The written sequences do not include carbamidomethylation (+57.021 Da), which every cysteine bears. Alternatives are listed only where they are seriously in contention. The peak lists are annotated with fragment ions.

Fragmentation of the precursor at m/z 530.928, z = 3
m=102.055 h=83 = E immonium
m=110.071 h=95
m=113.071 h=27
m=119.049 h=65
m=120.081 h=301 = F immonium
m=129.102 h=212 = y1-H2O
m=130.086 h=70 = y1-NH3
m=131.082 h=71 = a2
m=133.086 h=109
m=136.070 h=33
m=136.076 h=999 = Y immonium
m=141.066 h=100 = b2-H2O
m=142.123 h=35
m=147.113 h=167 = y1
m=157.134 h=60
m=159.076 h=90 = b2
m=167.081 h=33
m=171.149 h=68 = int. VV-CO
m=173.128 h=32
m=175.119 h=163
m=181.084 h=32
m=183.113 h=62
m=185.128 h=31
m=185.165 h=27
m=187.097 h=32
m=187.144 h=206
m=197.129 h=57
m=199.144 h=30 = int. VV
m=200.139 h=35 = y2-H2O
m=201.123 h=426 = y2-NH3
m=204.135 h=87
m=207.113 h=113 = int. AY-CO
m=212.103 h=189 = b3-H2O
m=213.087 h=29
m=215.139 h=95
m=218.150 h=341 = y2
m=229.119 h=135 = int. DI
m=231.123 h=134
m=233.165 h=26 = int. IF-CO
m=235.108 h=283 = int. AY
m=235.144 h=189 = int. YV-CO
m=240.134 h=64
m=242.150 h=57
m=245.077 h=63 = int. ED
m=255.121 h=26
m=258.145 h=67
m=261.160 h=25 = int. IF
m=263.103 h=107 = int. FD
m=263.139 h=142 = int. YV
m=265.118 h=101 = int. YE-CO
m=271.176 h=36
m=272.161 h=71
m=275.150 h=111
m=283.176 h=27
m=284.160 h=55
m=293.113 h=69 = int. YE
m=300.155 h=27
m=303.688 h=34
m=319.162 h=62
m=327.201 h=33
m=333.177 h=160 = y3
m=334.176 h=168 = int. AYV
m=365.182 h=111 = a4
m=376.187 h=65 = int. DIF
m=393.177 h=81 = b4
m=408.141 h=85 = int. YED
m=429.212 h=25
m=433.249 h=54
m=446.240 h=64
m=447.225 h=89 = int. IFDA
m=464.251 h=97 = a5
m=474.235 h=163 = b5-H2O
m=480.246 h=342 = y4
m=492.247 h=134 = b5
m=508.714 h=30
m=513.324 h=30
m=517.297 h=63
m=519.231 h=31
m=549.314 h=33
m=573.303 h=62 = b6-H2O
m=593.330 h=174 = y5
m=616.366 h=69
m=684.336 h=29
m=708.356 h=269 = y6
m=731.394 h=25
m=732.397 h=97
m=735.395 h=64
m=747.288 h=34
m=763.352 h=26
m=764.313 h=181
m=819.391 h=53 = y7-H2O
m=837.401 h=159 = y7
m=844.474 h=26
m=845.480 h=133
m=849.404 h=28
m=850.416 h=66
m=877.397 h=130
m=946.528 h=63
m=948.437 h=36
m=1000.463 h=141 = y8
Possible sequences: {"GTAYVVYEDIFDAK": 0.99}
Modifications: none
Calculated mass: 1589.7613 Da
Taxon: Homo sapiens
Order taken from the database: G1-T2, A3-Y4

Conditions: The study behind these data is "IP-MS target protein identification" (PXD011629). Conditions of this sample: material: SDS-PAGE gel band of immunoprecipitate; treatment: immunoprecipitation with monoclonal antibody; extract: antibody pull-down, in-gel digest. The digest was prepared with trypsin. Fragmented by HCD.